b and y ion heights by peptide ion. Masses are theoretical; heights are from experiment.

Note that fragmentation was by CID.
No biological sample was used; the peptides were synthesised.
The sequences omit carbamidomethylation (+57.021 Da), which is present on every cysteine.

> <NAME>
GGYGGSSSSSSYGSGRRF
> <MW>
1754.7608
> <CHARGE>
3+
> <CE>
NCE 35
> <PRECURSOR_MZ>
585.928
| mz | RA % | Ion |
| --- | --- | --- |
| 278.1135 | 6 | b3 |
| 335.1350 | 6 | b4 |
| 392.1565 | 3 | b5 |
| 465.2330 | 1 | y8++ |
| 479.1885 | 3 | b6 |
| 508.7491 | 3 | y9++ |
| 535.3099 | 2 | y4 |
| 552.2651 | 12 | y10++ |
| 566.2205 | 2 | b7 |
| 595.7811 | 15 | y11++ |
| 639.2971 | 24 | y12++ |
| 682.8131 | 19 | y13++ |
| 711.3239 | 45 | y14++ |
| 740.2845 | 100 | b9 |
| 795.8482 | 2 | b17++ |
| 821.3662 | 9 | y16++ |

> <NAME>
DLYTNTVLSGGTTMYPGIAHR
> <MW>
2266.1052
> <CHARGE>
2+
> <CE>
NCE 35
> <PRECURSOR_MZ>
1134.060
| mz | RA % | Ion |
| --- | --- | --- |
| 383.2150 | 7 | y3 |
| 493.2293 | 2 | b4 |
| 496.2990 | 2 | y4 |
| 553.3205 | 3 | y5 |
| 630.8113 | 1 | y12++ |
| 650.3733 | 100 | y6 |
| 674.3273 | 3 | y13++ |
| 708.3199 | 4 | b6 |
| 730.8694 | 1 | y14++ |
| 780.4036 | 1 | y15++ |
| 807.3883 | 7 | b7 |
| 813.4366 | 51 | y7 |
| 830.9274 | 2 | y16++ |
| 887.9489 | 3 | y17++ |
| 920.4724 | 7 | b8 |
| 938.4727 | 14 | y18++ |
| 944.4771 | 22 | y8 |
| 1007.5044 | 5 | b9 |
| 1020.0044 | 6 | y19++ |
| 1045.5248 | 21 | y9 |
| 1047.0040 | 9 | b20++ |
| 1064.5259 | 1 | b10 |
| 1076.5464 | 23 | y20++ |
| 1121.5474 | 2 | b11 |
| 1146.5724 | 11 | y10 |
| 1203.5939 | 21 | y11 |
| 1222.5950 | 3 | b12 |
| 1260.6154 | 55 | y12 |
| 1323.6427 | 1 | b13 |
| 1347.6473 | 71 | y13 |
| 1454.6832 | 5 | b14 |
| 1460.7314 | 71 | y14 |
| 1559.7999 | 14 | y15 |
| 1617.7465 | 12 | b15 |
| 1660.8475 | 6 | y16 |
| 1774.8905 | 3 | y17 |
| 1875.9381 | 2 | y18 |
| 1884.9048 | 3 | b18 |

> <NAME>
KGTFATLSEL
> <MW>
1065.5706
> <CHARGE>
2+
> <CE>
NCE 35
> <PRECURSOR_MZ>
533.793
| mz | RA % | Ion |
| --- | --- | --- |
| 261.1445 | 7 | y2 |
| 287.1714 | 1 | b3 |
| 348.1765 | 18 | y3 |
| 360.2080 | 2 | b7++ |
| 403.7240 | 4 | b8++ |
| 434.2398 | 5 | b4 |
| 461.2606 | 11 | y4 |
| 468.2453 | 28 | b9++ |
| 505.2769 | 21 | b5 |
| 562.3083 | 11 | y5 |
| 606.3246 | 14 | b6 |
| 633.3454 | 5 | y6 |
| 719.4086 | 50 | b7 |
| 780.4138 | 1 | y7 |
| 806.4407 | 37 | b8 |
| 935.4833 | 100 | b9 |

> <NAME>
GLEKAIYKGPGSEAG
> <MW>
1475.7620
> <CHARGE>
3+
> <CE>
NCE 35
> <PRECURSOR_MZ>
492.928
| mz | RA % | Ion |
| --- | --- | --- |
| 147.0764 | 2 | y2 |
| 306.6894 | 1 | b6++ |
| 388.2211 | 2 | b7++ |
| 433.2061 | 3 | y9++ |
| 452.2686 | 5 | b8++ |
| 480.7793 | 7 | b9++ |
| 557.8164 | 1 | b11++ |
| 574.2467 | 3 | y7 |
| 601.3324 | 3 | b12++ |
| 612.3715 | 3 | b6 |
| 653.8355 | 10 | y13++ |
| 665.8537 | 100 | b13++ |
| 701.3723 | 60 | b14++ |
| 702.3417 | 8 | y8 |
| 775.4349 | 2 | b7 |

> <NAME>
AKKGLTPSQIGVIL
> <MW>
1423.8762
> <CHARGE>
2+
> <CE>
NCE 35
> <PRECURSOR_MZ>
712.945
| mz | RA % | Ion |
| --- | --- | --- |
| 245.1860 | 3 | y2 |
| 328.2343 | 2 | b3 |
| 456.2691 | 1 | b9++ |
| 498.3398 | 9 | b5 |
| 512.8111 | 3 | b10++ |
| 514.3599 | 2 | y5 |
| 541.3218 | 4 | b11++ |
| 590.8561 | 52 | b12++ |
| 599.3875 | 32 | b6 |
| 613.3793 | 2 | y12++ |
| 642.4185 | 2 | y6 |
| 647.3981 | 100 | b13++ |
| 677.4268 | 7 | y13++ |
| 696.4403 | 5 | b7 |
| 783.4723 | 2 | b8 |
| 826.5033 | 19 | y8 |
| 911.5309 | 9 | b9 |
| 927.5510 | 8 | y9 |
| 1024.6150 | 11 | b10 |
| 1081.6365 | 4 | b11 |
| 1097.6565 | 2 | y11 |
| 1180.7048 | 12 | b12 |
| 1225.7515 | 4 | y12 |

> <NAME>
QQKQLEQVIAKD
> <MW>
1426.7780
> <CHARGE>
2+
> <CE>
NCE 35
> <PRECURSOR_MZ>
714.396
| mz | RA % | Ion |
| --- | --- | --- |
| 257.1244 | 5 | b2 |
| 262.1397 | 15 | y2 |
| 333.1768 | 23 | y3 |
| 378.2060 | 3 | b6++ |
| 385.2194 | 2 | b3 |
| 446.2609 | 26 | y4 |
| 458.2609 | 5 | y8++ |
| 491.7694 | 5 | b8++ |
| 513.2780 | 3 | b4 |
| 522.2902 | 3 | y9++ |
| 545.3293 | 5 | y5 |
| 548.3115 | 7 | b9++ |
| 583.8300 | 34 | b10++ |
| 586.3377 | 44 | y10++ |
| 626.3621 | 26 | b5 |
| 647.8775 | 100 | b11++ |
| 650.3670 | 33 | y11++ |
| 673.3879 | 25 | y6 |
| 755.4046 | 5 | b6 |
| 802.4305 | 16 | y7 |
| 883.4632 | 11 | b7 |
| 915.5146 | 16 | y8 |
| 982.5316 | 10 | b8 |
| 1043.5731 | 23 | y9 |
| 1095.6157 | 23 | b9 |
| 1166.6528 | 13 | b10 |
| 1171.6681 | 13 | y10 |

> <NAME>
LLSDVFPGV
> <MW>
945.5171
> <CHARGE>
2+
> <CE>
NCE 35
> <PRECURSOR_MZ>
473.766
| mz | RA % | Ion |
| --- | --- | --- |
| 175.1077 | 3 | y2 |
| 227.1754 | 11 | b2 |
| 272.1605 | 62 | y3 |
| 314.2074 | 7 | b3 |
| 419.2289 | 100 | y4 |
| 429.2344 | 15 | b4 |
| 518.2973 | 2 | y5 |
| 528.3028 | 83 | b5 |
| 633.3243 | 1 | y6 |
| 675.3712 | 67 | b6 |
| 720.3563 | 15 | y7 |
| 772.4240 | 4 | b7 |
| 829.4454 | 8 | b8 |